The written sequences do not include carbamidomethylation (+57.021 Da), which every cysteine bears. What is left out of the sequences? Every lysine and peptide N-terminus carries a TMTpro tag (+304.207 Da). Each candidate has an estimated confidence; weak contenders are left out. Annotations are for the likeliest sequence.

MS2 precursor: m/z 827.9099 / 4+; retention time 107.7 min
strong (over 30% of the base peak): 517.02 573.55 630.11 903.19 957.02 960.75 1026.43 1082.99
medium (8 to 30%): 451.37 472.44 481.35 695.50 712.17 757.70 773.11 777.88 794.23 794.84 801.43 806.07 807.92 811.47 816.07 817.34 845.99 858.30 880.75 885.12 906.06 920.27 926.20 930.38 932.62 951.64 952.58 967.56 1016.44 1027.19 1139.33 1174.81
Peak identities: y15^2 = 845.99, y16^2 = 903.19, y17^2 = 960.75, y20^2 = 1139.33, y21^2 = 1174.81, b8^2 = 517.02, b9^2 = 573.55, b10^2 = 630.11, b16^2 or y17-H2O^2 = 951.64
Putative peptide: GLAQSSLALLMDNPGEENAASEDRWSSR
Probability: 60%
Other possibilities: nothing close

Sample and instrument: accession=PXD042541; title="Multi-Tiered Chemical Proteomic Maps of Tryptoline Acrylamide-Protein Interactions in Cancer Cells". Origin (species): Homo sapiens. The sample: strain: Ramos; material: cells. Digest: trypsin. Ion dissociation was performed by CID. Low-resolution MS/MS; allow 0.5 m/z on fragment masses.